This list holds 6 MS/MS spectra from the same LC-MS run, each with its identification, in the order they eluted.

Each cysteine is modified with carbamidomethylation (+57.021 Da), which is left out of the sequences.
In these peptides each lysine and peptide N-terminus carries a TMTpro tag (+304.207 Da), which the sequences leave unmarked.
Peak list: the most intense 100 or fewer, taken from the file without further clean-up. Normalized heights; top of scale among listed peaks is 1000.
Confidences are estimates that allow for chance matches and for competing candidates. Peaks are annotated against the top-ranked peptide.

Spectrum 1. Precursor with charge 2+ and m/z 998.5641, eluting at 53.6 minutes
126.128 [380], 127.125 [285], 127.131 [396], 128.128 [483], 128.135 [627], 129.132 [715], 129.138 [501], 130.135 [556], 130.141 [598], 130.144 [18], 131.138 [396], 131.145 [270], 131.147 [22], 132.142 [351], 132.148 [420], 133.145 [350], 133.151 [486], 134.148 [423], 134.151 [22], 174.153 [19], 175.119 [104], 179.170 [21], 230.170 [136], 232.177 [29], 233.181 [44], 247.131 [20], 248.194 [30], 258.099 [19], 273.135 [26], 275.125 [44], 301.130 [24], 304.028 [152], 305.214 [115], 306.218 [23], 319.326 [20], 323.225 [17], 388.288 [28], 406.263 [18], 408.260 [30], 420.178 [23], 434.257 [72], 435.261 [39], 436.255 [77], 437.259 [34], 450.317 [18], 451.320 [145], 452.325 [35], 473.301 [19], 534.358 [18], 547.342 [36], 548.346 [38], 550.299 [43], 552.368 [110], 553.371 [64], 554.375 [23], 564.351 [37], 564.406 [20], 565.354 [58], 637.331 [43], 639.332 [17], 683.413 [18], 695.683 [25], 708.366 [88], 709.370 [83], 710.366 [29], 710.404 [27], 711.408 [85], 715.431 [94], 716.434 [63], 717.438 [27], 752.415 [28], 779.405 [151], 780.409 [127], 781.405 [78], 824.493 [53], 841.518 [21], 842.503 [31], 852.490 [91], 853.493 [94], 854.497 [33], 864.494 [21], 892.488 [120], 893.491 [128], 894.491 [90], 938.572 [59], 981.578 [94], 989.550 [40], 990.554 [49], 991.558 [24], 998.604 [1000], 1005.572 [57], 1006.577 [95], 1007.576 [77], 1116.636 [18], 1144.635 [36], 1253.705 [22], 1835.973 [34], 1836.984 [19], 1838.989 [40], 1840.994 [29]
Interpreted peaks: y1 +K (451.320); y2 +T (552.368); y3 +Y (715.431); y4 +H (852.490); y5 +H (989.550); b1 +M (436.255); b2 +N (550.299); b3 +S (637.331); b4 +A (708.366); b5 +A (779.405); b6 +L (892.488); b7 +I (1005.572); y2-H2O (534.358); a1 (408.260); a6 (864.494); intact tag (305.214); tag reporter (126.128); tag reporter (127.125); tag reporter (127.131); tag reporter (128.128); tag reporter (128.135); tag reporter (129.132); tag reporter (129.138); tag reporter (130.135); tag reporter (130.141); tag reporter (130.144); tag reporter (131.138); tag reporter (131.145); tag reporter (131.147); tag reporter (132.142); tag reporter (132.148); tag reporter (133.145); tag reporter (133.151); tag reporter (134.148); tag reporter (134.151); intact tag isotope (306.218); b1 isotope (437.259); y1 isotope (452.325); y2 isotope (553.371); y2 2nd isotope (554.375); b4 isotope (709.370); y3 isotope (716.434); y3 2nd isotope (717.438); b5 isotope (780.409); y4 isotope (853.493); y4 2nd isotope (854.497); b6 isotope (893.491); b6 2nd isotope (894.491); y5 isotope (990.554); y5 2nd isotope (991.558); b7 isotope (1006.577); b7 2nd isotope (1007.576)
Candidate: MNSAALIHHYTK via the M+2 peak
Chance of being right: 99%
Bonds covered: 11 of 11; Taxon: Rattus norvegicus

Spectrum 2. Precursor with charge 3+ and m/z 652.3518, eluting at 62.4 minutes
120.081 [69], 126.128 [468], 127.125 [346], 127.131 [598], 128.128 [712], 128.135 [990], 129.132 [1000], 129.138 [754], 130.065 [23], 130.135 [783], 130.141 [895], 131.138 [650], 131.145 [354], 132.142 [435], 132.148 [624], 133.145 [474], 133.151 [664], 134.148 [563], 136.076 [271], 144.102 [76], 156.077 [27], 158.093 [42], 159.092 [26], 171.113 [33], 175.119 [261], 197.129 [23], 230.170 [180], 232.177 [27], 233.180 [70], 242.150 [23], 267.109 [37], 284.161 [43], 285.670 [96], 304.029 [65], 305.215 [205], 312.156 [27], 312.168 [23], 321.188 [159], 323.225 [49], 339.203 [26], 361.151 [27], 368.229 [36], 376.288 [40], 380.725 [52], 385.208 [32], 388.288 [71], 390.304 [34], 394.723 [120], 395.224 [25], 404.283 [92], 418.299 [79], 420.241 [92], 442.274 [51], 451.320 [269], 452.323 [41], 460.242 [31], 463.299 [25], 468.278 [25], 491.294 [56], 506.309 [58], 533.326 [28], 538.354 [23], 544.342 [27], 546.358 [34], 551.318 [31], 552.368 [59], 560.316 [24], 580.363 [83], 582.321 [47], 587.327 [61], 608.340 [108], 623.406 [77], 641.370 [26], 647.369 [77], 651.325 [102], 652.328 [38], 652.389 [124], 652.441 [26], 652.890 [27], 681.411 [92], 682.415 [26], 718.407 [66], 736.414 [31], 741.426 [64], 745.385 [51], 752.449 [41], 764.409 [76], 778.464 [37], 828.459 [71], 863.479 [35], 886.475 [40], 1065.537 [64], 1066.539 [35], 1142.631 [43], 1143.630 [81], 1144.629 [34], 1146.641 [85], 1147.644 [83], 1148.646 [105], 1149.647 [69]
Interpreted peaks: y1 +K (451.320); y2 +T (552.368); y3 +A (623.406); y4 +E (752.449); b1 +W (491.294); b3 +CI (764.409); b4 +V (863.479); b6 +SD (1065.537); a1 (463.299); a3 (736.414); Imm-W (159.092); intact tag (305.215); tag reporter (126.128); tag reporter (127.125); tag reporter (127.131); tag reporter (128.128); tag reporter (128.135); tag reporter (129.132); tag reporter (129.138); tag reporter (130.135); tag reporter (130.141); tag reporter (131.138); tag reporter (131.145); tag reporter (132.142); tag reporter (132.148); tag reporter (133.145); tag reporter (133.151); tag reporter (134.148); y1 isotope (452.323); b6 isotope (1066.539)
Candidate: WCIVSDHEATK via the M+1 peak
Chance of being right: 90%
Bonds covered: 8 of 10

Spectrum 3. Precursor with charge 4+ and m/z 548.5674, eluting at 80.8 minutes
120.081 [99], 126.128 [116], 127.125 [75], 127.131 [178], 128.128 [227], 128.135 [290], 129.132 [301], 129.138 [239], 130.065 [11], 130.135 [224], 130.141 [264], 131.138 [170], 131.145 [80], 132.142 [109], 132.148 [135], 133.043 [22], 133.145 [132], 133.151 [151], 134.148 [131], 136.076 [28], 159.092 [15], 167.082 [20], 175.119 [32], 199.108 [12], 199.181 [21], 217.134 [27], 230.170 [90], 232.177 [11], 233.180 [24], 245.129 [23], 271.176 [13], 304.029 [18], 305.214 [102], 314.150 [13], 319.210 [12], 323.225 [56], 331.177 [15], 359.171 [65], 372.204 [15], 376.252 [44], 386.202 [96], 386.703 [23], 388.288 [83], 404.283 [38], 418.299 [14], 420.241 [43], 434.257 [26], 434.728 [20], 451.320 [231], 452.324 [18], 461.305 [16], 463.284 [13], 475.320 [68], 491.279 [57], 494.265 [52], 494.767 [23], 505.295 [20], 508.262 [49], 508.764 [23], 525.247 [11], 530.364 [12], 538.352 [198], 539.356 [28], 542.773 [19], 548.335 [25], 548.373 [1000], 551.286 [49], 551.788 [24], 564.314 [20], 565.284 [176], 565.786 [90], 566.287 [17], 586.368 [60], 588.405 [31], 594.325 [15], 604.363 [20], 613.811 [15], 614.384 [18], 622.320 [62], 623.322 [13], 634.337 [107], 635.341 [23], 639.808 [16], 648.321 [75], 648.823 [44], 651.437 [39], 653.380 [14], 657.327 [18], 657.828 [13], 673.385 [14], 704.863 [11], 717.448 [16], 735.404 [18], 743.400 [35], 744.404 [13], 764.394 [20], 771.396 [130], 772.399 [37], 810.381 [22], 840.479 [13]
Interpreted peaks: y1 +K (451.320); y2 +S (538.352); y3 +L (651.437); b1 +E (434.257); b2 +A (505.295); b3 +E (634.337); b4 +H (771.396); b4^2 (386.202); b5^2 +P (434.728); b6^2 +F (508.262); b7^2 +N (565.284); b8^2 +P (613.811); b9^2 +S (657.327); b9-H2O^2 (648.321); b10-H2O^2 (704.863); a4 (743.400); internal PF-CO (217.134); internal PF (245.129); internal PFN (359.171); Imm-F (120.081); intact tag (305.214); tag reporter (126.128); tag reporter (127.125); tag reporter (127.131); tag reporter (128.128); tag reporter (128.135); tag reporter (129.132); tag reporter (129.138); tag reporter (130.135); tag reporter (130.141); tag reporter (131.138); tag reporter (131.145); tag reporter (132.142); tag reporter (132.148); tag reporter (133.145); tag reporter (133.151); tag reporter (134.148); b4^2 isotope (386.703); y1 isotope (452.324); b6^2 isotope (508.764); y2 isotope (539.356); b7^2 isotope (565.786); b7^2 2nd isotope (566.287); b3 isotope (635.341); b9-H2O^2 isotope (648.823); b9^2 isotope (657.828); a4 isotope (744.404); b4 isotope (772.399)
Candidate: EAEHPFNPSILLSK via the M+1 peak
Chance of being right: 99%
Bonds covered: 12 of 13; Taxon: Rattus norvegicus

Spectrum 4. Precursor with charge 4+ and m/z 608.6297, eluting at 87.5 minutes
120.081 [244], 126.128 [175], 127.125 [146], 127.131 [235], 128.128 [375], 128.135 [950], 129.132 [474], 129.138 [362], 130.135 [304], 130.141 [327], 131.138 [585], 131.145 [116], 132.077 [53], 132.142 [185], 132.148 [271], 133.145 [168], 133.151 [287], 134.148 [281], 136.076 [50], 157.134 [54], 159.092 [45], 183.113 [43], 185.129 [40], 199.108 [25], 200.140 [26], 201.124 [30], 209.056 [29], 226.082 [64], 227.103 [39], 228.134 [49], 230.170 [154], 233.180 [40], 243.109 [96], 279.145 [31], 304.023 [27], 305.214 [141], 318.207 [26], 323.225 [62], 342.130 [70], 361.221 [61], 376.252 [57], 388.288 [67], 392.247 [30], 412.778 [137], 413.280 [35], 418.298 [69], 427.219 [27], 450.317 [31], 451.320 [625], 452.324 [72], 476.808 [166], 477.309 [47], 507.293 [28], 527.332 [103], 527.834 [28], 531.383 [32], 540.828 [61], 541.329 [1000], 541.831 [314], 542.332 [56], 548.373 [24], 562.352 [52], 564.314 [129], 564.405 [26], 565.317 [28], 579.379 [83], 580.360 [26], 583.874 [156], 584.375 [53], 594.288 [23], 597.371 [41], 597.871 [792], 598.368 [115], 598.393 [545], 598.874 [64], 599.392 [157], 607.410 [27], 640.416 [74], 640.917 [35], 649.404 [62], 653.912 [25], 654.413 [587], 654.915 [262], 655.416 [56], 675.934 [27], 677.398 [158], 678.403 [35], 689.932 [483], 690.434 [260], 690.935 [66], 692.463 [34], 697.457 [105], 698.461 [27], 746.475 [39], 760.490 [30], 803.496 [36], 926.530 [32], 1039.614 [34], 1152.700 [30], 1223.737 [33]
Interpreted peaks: y1 +K (451.320); y2 +F (598.393); y3 +V (697.457); b1 +S (392.247); b2^2 +K (412.778); b3^2 +Q (476.808); b4^2 +E (541.329); b5^2 +I (597.871); b6^2 +L (654.413); b7^2 +A (689.932); b8^2 +I (746.475); b9^2 +N (803.496); internal LA-CO (157.134); internal LA (185.129); internal IN-CO (200.140); internal IN (228.134); internal NQ (243.109); Imm-F (120.081); intact tag (305.214); tag reporter (126.128); tag reporter (127.125); tag reporter (127.131); tag reporter (128.128); tag reporter (128.135); tag reporter (129.132); tag reporter (129.138); tag reporter (130.135); tag reporter (130.141); tag reporter (131.138); tag reporter (131.145); tag reporter (132.142); tag reporter (132.148); tag reporter (133.145); tag reporter (133.151); tag reporter (134.148); b2^2 isotope (413.280); y1 isotope (452.324); b3^2 isotope (477.309); b4^2 isotope (541.831); b4^2 2nd isotope (542.332); b5^2 isotope (598.368); b5^2 2nd isotope (598.874); y2 isotope (599.392); b6^2 isotope (654.915); b6^2 2nd isotope (655.416); b7^2 isotope (690.434); b7^2 2nd isotope (690.935); y3 isotope (698.461)
Candidate: SKQEILAINQVFK via the M+1 peak
Chance of being right: 99%
Bonds covered: 12 of 12

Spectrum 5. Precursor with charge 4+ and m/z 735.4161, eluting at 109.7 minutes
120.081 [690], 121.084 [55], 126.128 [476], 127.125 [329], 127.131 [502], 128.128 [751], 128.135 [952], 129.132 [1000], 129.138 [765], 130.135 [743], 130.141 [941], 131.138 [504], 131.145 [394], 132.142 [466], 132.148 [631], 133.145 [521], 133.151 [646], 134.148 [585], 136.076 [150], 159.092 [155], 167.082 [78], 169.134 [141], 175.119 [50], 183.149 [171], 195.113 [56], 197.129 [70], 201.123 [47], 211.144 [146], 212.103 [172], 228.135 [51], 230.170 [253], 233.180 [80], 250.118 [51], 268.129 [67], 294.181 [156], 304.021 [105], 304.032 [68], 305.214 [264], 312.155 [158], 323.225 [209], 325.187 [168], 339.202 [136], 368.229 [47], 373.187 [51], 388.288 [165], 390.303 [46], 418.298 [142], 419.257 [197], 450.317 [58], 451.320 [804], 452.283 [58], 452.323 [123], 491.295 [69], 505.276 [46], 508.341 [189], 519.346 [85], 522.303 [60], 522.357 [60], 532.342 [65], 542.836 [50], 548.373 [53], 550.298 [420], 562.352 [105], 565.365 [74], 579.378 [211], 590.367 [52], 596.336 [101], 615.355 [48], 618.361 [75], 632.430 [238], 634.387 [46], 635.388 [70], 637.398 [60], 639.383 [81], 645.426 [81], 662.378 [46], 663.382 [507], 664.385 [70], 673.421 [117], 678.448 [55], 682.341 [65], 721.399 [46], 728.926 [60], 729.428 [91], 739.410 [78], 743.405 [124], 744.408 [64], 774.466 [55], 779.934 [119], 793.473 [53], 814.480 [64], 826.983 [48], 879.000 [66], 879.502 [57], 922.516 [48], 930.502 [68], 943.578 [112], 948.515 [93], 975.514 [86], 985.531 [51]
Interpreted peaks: y1 +K (451.320); y2 +Q (579.378); y3 +V (678.448); y4 +D (793.473); y5 +E (922.516); y12^2 (826.983); b1 +N (419.257); b2 +M (550.298); b3 +L (663.382); b6 +PST (948.515); y2-NH3 (562.352); b4-NH3 (743.405); b6-H2O (930.502); a2 (522.303); a3 (635.388); internal PPV (294.181); internal PNL (325.187); internal PLQ (339.202); internal PPVPN (505.276); internal PPVPNL (618.361); internal PNLLED (682.341); intact tag (305.214); tag reporter (126.128); tag reporter (127.125); tag reporter (127.131); tag reporter (128.128); tag reporter (128.135); tag reporter (129.132); tag reporter (129.138); tag reporter (130.135); tag reporter (130.141); tag reporter (131.138); tag reporter (131.145); tag reporter (132.142); tag reporter (132.148); tag reporter (133.145); tag reporter (133.151); tag reporter (134.148); y1 isotope (452.323); b3 isotope (664.385); b4-NH3 isotope (744.408)
Candidate: NMLPSTPLQPPVPNLLEDVQK
Chance of being right: 90%
Bonds covered: 10 of 20; Taxon: Rattus norvegicus

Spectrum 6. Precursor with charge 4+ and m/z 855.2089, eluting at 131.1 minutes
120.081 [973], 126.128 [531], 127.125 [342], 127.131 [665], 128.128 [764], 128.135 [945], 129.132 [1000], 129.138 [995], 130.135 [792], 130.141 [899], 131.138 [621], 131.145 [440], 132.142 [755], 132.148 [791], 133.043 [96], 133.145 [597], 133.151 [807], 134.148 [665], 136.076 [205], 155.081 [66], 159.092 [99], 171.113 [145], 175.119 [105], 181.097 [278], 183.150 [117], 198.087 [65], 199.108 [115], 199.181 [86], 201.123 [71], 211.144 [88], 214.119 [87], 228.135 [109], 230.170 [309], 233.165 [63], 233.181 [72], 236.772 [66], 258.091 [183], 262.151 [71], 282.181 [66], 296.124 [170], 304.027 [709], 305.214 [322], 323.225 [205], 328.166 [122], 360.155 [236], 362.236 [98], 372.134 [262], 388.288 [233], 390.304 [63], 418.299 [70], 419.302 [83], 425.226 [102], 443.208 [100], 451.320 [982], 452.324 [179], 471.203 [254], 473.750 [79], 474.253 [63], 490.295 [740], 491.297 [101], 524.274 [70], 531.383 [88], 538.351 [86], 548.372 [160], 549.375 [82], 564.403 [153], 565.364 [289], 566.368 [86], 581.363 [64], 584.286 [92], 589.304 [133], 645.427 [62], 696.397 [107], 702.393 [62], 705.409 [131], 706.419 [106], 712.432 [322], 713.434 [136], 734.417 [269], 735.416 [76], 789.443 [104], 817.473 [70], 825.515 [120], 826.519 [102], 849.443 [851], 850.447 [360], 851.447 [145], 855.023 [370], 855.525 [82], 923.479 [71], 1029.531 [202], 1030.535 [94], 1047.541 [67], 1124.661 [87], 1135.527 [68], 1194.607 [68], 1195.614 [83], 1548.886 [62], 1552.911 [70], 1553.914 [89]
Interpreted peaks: y1 +K (451.320); y2 +N (565.364); y3 +F (712.432); y4 +L (825.515); y7 +ADI (1124.661); b1 +G (362.236); b2 +Q (490.295); b4 +PF (734.417); b5 +D (849.443); b7 +PT (1047.541); b8 +F (1194.607); b7-H2O (1029.531); a4 (706.419); internal PFD (360.155); internal PCN (372.134); internal PCNV (471.203); internal PCNVI (584.286); Imm-F (120.081); Imm-C(cam) (133.043); intact tag (305.214); tag reporter (126.128); tag reporter (127.125); tag reporter (127.131); tag reporter (128.128); tag reporter (128.135); tag reporter (129.132); tag reporter (129.138); tag reporter (130.135); tag reporter (130.141); tag reporter (131.138); tag reporter (131.145); tag reporter (132.142); tag reporter (132.148); tag reporter (133.145); tag reporter (133.151); tag reporter (134.148); y1 isotope (452.324); b2 isotope (491.297); y2 isotope (566.368); y3 isotope (713.434); b4 isotope (735.416); y4 isotope (826.519); b5 isotope (850.447); b5 2nd isotope (851.447); b7-H2O isotope (1030.535); b8 isotope (1195.614)
Candidate: GQPFDPTFLIGCAPCNVIADILFNK via the M+2 peak
Chance of being right: 90%
Bonds covered: 11 of 24; Taxon: Rattus norvegicus

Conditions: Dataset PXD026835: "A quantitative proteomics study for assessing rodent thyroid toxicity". The specimen is from Rattus norvegicus. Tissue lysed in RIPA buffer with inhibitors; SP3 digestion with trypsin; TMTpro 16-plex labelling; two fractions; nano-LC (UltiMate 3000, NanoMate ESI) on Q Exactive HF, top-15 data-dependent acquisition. The proteins had been digested by trypsin. The mass spectrometer used was Q Exactive HF, with HCD as the fragmentation method.